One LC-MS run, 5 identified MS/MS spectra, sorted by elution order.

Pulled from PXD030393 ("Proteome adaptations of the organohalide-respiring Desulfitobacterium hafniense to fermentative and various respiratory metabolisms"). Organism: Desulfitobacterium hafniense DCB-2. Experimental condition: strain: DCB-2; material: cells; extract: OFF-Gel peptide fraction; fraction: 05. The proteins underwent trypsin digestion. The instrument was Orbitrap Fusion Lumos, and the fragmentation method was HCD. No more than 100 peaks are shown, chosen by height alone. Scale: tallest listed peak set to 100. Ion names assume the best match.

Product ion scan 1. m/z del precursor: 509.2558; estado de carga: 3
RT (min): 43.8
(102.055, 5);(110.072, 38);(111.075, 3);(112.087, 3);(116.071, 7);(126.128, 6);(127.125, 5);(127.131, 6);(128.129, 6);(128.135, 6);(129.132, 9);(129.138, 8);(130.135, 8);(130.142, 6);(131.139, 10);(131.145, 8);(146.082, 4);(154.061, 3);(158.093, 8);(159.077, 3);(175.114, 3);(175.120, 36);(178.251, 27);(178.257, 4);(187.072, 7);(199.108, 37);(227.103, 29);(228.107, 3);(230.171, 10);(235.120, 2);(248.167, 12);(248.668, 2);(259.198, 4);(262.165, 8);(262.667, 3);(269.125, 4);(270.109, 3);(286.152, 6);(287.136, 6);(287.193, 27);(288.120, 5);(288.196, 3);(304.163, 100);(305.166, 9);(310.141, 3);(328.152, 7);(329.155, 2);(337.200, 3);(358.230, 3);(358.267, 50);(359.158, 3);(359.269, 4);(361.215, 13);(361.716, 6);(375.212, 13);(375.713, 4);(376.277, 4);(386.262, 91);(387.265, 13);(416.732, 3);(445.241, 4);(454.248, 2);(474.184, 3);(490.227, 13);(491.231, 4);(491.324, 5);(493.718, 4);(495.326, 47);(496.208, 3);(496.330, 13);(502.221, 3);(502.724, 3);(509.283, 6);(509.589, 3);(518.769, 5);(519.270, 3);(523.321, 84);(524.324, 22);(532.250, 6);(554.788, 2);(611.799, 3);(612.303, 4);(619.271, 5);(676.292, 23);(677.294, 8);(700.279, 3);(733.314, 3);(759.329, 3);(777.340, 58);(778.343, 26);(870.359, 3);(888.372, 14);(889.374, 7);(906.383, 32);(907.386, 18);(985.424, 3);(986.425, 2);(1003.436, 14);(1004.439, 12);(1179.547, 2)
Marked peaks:
- 175.120: y1
- 304.163: y2
- 490.227: y4
- 619.271: y5
- 310.141: y5^2
- 676.292: y6
- 777.340: y7
- 906.383: y8
- 1003.436: y9
- 502.221: y9^2
- 287.193: b1
- 386.262: b2
- 523.321: b3
- 262.165: b3^2
- 375.212: b5^2
- 454.248: b7^2
- 518.769: b8^2
- 611.799: b10^2
- 158.093: y1-NH3
- 286.152: y2-H2O
- 287.136: y2-NH3
- 759.329: y7-H2O
- 888.372: y8-H2O
- 985.424: y9-H2O
- 416.732: b6-H2O^2
- 445.241: b7-H2O^2
- 259.198: a1
- 358.267: a2
- 495.326: a3
- 159.077: int TG
- 187.072: int GE
- 199.108: int PE-CO
- 227.103: int PE
- 235.120: int HP
- 270.109: int ETG-H2O
- 288.120: int ETG
- 328.152: int PET
- 359.158: int TGEA
- 102.055: imm E
- 110.072: imm H
- 112.087: imm R-NH3
- 230.171: intact tag
- 126.128: reporter ion
- 127.125: reporter ion
- 127.131: reporter ion
- 128.129: reporter ion
- 128.135: reporter ion
- 129.132: reporter ion
- 129.138: reporter ion
- 130.135: reporter ion
- 130.142: reporter ion
- 131.139: reporter ion
- 131.145: reporter ion
- 111.075: imm H isotope
- 228.107: int PE isotope
- 262.667: b3^2 isotope
- 288.196: b1 isotope
- 305.166: y2 isotope
- 329.155: int PET isotope
- 359.269: a2 isotope
- 375.713: b5^2 isotope
- 387.265: b2 isotope
- 491.231: y4 isotope
- 496.330: a3 isotope
- 502.724: y9^2 isotope
- 519.270: b8^2 isotope
- 524.324: b3 isotope
- 677.294: y6 isotope
- 778.343: y7 isotope
- 889.374: y8-H2O isotope
- 907.386: y8 isotope
- 986.425: y9-H2O isotope
- 1004.439: y9 isotope
Best match: [TMT6plex]-GVHPETGEADER
Confidence: almost certain, 99%
Next best: nothing close
Elemental formula: C60[13C]4H101N18[15N]O24
Precursor mass error: +5.5 ppm
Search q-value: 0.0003

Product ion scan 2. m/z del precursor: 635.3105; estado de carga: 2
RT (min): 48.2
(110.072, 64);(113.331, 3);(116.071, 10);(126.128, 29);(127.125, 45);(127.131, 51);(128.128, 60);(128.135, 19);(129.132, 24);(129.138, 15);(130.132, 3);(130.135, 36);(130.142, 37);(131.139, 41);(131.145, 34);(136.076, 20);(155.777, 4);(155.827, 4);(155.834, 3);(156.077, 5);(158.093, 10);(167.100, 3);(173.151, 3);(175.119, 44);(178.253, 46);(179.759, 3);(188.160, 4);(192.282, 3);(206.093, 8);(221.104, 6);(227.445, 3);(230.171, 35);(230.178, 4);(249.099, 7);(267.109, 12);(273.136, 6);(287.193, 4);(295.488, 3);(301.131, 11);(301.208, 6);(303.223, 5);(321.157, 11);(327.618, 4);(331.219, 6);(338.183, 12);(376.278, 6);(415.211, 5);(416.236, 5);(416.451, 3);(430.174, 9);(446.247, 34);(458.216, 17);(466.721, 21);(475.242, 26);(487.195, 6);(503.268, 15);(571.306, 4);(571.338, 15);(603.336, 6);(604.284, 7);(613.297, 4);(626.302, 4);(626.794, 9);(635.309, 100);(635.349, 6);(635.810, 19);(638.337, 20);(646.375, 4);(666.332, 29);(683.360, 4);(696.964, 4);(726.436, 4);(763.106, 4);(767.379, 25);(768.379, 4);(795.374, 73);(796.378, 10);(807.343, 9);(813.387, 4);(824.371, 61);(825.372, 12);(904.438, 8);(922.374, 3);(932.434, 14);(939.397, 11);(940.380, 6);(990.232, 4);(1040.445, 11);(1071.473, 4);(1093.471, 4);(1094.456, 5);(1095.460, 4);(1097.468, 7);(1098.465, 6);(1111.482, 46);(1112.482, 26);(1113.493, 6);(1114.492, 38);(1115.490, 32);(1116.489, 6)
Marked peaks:
- 175.119: y1
- 338.183: y2
- 475.242: y3
- 604.284: y4
- 824.371: y6
- 939.397: y7
- 331.219: b1
- 446.247: b2
- 503.268: b3
- 666.332: b4
- 795.374: b5
- 932.434: b6
- 466.721: b6^2
- 158.093: y1-NH3
- 321.157: y2-NH3
- 458.216: y3-NH3
- 807.343: y6-NH3
- 922.374: y7-NH3
- 303.223: a1
- 638.337: a4
- 767.379: a5
- 904.438: a6
- 626.302: prec-H2O^2
- 626.794: prec-NH3^2
- 635.309: prec^2
- 249.099: int EH-H2O
- 267.109: int EH
- 273.136: int HY-CO
- 301.131: int HY
- 430.174: int YEH
- 487.195: int GYEH
- 110.072: imm H
- 136.076: imm Y
- 230.171: intact tag
- 126.128: reporter ion
- 127.125: reporter ion
- 127.131: reporter ion
- 128.128: reporter ion
- 128.135: reporter ion
- 129.132: reporter ion
- 129.138: reporter ion
- 130.132: reporter ion
- 130.135: reporter ion
- 130.142: reporter ion
- 131.139: reporter ion
- 131.145: reporter ion
- 635.810: prec^2 isotope
- 768.379: a5 isotope
- 796.378: b5 isotope
- 825.372: y6 isotope
Best match: [TMT6plex]-TDGYEHYR
Confidence: almost certain, 99%
Next best: nothing close
Elemental formula: C53[13C]4H81N14[15N]O18
Precursor mass error: +6.0 ppm
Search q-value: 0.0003

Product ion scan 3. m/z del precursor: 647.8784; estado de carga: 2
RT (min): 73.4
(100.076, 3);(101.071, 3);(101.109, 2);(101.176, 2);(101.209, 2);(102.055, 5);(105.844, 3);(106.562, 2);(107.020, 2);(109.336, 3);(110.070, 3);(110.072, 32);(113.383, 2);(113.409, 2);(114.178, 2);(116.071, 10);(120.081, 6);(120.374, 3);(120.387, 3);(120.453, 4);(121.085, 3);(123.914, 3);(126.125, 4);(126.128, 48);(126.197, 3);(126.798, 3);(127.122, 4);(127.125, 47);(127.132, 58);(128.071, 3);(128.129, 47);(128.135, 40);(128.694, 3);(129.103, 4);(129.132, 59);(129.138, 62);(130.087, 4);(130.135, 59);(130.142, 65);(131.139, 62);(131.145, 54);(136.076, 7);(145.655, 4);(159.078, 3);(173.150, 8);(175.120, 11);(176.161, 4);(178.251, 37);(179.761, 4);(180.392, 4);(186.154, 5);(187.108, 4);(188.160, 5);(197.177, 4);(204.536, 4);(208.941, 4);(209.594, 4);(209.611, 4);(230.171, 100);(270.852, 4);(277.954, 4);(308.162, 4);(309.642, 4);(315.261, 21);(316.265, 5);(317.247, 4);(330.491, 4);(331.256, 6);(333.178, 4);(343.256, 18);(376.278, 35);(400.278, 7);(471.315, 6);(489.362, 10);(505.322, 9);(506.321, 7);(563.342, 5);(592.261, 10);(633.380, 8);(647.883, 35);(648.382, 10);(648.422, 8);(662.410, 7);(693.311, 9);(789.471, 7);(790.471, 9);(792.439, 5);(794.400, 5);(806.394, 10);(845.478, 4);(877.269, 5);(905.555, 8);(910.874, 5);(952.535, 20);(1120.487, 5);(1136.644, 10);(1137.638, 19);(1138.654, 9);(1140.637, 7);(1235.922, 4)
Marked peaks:
- 376.278: y1
- 489.362: y2
- 905.555: y6
- 592.261: b3
- 693.311: b4
- 806.394: b5
- 647.883: prec^2
- 230.171: intact tag
- 126.125: reporter ion
- 126.128: reporter ion
- 127.122: reporter ion
- 127.125: reporter ion
- 127.132: reporter ion
- 128.129: reporter ion
- 128.135: reporter ion
- 129.132: reporter ion
- 129.138: reporter ion
- 130.135: reporter ion
- 130.142: reporter ion
- 131.139: reporter ion
- 131.145: reporter ion
- 648.382: prec^2 isotope
Best match: [TMT6plex]-C[Carbamidomethyl]SDTLLK[TMT6plex]
Confidence: highly likely, 90%
Next best: nothing close
Elemental formula: C50[13C]8H101N11[15N]2O17S
Precursor mass error: +4.2 ppm
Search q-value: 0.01
Probable co-eluting peptide: [TMT6plex]-IYGVQEK[TMT6plex], 2+, precursor 647.90. Ions: y2 505.322, b2 506.321, b3 563.342, y3 633.380, b4 662.410, y5 789.471, b5 790.471, y6 952.535

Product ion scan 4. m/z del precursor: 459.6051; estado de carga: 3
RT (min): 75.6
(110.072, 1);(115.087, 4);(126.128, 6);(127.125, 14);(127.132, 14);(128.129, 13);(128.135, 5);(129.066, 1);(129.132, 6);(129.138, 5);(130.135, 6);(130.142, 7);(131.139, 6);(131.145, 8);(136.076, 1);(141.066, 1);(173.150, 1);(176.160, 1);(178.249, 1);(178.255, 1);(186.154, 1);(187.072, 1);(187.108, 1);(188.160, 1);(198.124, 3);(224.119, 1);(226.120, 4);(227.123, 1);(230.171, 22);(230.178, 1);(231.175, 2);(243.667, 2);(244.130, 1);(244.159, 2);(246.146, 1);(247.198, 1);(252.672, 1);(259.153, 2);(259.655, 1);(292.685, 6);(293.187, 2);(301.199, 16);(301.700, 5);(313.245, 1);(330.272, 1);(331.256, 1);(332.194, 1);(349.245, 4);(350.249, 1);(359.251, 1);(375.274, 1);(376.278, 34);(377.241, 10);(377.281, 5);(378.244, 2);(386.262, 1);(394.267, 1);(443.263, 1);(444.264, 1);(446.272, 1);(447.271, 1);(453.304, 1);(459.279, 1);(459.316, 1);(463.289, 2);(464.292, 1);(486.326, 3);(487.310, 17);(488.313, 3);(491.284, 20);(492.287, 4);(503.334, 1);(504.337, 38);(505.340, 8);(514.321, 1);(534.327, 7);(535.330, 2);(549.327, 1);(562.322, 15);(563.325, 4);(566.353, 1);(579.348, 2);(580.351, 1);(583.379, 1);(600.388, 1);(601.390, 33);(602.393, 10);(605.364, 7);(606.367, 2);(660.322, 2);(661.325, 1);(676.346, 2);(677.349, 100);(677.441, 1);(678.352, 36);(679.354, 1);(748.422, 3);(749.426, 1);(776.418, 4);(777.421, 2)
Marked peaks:
- 376.278: y1
- 504.337: y2
- 252.672: y2^2
- 601.390: y3
- 301.199: y3^2
- 377.241: b1
- 491.284: b2
- 562.322: b3
- 677.349: b4
- 776.418: b5
- 359.251: y1-NH3
- 486.326: y2-H2O
- 487.310: y2-NH3
- 244.159: y2-NH3^2
- 583.379: y3-H2O
- 292.685: y3-NH3^2
- 660.322: b4-NH3
- 349.245: a1
- 463.289: a2
- 534.327: a3
- 748.422: a5
- 187.072: int AD
- 198.124: int PQ-CO
- 226.120: int PQ
- 230.171: intact tag
- 126.128: reporter ion
- 127.125: reporter ion
- 127.132: reporter ion
- 128.129: reporter ion
- 128.135: reporter ion
- 129.132: reporter ion
- 129.138: reporter ion
- 130.135: reporter ion
- 130.142: reporter ion
- 131.139: reporter ion
- 131.145: reporter ion
- 227.123: int PQ isotope
- 231.175: intact tag isotope
- 293.187: y3-NH3^2 isotope
- 301.700: y3^2 isotope
- 350.249: a1 isotope
- 377.281: y1 isotope
- 378.244: b1 isotope
- 464.292: a2 isotope
- 488.313: y2-NH3 isotope
- 492.287: b2 isotope
- 505.340: y2 isotope
- 535.330: a3 isotope
- 563.325: b3 isotope
- 602.393: y3 isotope
- 661.325: b4-NH3 isotope
- 678.352: b4 isotope
- 679.354: b4 2nd isotope
- 749.426: a5 isotope
- 777.421: b5 isotope
Best match: [TMT6plex]-FNADVPQK[TMT6plex]
Confidence: almost certain, 99%
Next best: nothing close
Elemental formula: C57[13C]8H103N13[15N]2O17
Precursor mass error: +5.0 ppm
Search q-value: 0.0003

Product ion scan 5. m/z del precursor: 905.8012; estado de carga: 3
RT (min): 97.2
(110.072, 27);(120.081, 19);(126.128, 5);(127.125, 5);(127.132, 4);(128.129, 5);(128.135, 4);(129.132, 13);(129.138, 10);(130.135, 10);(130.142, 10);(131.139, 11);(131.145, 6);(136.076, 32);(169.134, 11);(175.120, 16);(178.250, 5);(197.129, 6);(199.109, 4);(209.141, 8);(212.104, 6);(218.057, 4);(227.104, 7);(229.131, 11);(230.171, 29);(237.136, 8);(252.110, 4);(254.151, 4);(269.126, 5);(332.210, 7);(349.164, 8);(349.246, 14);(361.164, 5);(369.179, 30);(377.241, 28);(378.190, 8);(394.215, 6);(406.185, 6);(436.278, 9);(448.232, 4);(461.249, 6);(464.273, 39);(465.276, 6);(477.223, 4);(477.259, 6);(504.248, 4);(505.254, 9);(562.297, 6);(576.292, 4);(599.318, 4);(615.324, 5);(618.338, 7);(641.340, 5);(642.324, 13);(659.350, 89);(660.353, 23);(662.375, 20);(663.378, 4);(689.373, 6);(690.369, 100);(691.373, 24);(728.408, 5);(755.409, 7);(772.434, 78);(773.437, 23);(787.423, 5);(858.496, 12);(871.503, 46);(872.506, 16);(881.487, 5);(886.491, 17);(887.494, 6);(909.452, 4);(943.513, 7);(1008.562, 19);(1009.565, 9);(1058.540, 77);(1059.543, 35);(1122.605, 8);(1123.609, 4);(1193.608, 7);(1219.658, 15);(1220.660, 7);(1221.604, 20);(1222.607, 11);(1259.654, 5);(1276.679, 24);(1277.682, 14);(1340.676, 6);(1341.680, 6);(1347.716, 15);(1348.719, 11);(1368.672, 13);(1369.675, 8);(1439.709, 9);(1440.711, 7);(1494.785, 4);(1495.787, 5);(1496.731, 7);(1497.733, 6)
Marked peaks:
- 175.120: y1
- 461.249: y5
- 562.297: y6
- 659.350: y7
- 772.434: y8
- 871.503: y9
- 1008.562: y10
- 1122.605: y11
- 1219.658: y12
- 1276.679: y13
- 1347.716: y14
- 1494.785: y15
- 377.241: b1
- 464.273: b2
- 690.369: b4
- 787.423: b5
- 886.491: b6
- 943.513: b7
- 1058.540: b8
- 1221.604: b9
- 1368.672: b10
- 1439.709: b11
- 1496.731: b12
- 229.131: y2-NH3
- 641.340: y7-H2O
- 642.324: y7-NH3
- 755.409: y8-NH3
- 1259.654: y13-NH3
- 349.246: a1
- 436.278: a2
- 662.375: a4
- 858.496: a6
- 1193.608: a9
- 1340.676: a10
- 169.134: int PV-CO
- 197.129: int PV
- 199.109: int PT
- 209.141: int HV-CO
- 212.104: int PN
- 227.104: int PE
- 237.136: int HV
- 252.110: int NH
- 254.151: int PVG
- 269.126: int GPN
- 349.164: int PNH
- 369.179: int PVGD
- 406.185: int GPNH
- 448.232: int PNHV
- 110.072: imm H
- 120.081: imm F
- 136.076: imm Y
- 230.171: intact tag
- 126.128: reporter ion
- 127.125: reporter ion
- 127.132: reporter ion
- 128.129: reporter ion
- 128.135: reporter ion
- 129.132: reporter ion
- 129.138: reporter ion
- 130.135: reporter ion
- 130.142: reporter ion
- 131.139: reporter ion
- 131.145: reporter ion
- 465.276: b2 isotope
- 660.353: y7 isotope
- 663.378: a4 isotope
- 691.373: b4 isotope
- 773.437: y8 isotope
- 872.506: y9 isotope
- 887.494: b6 isotope
- 1009.565: y10 isotope
- 1059.543: b8 isotope
- 1123.609: y11 isotope
- 1220.660: y12 isotope
- 1222.607: b9 isotope
- 1277.682: y13 isotope
- 1341.680: a10 isotope
- 1348.719: y14 isotope
- 1369.675: b10 isotope
- 1440.711: b11 isotope
- 1495.787: y15 isotope
- 1497.733: b12 isotope
Best match: [TMT6plex]-FSPEPVGDYFAGPNHVLPTGGTAR
Confidence: almost certain, 99%
Next best: nothing close
Elemental formula: C121[13C]4H184N31[15N]O36
Precursor mass error: +6.0 ppm
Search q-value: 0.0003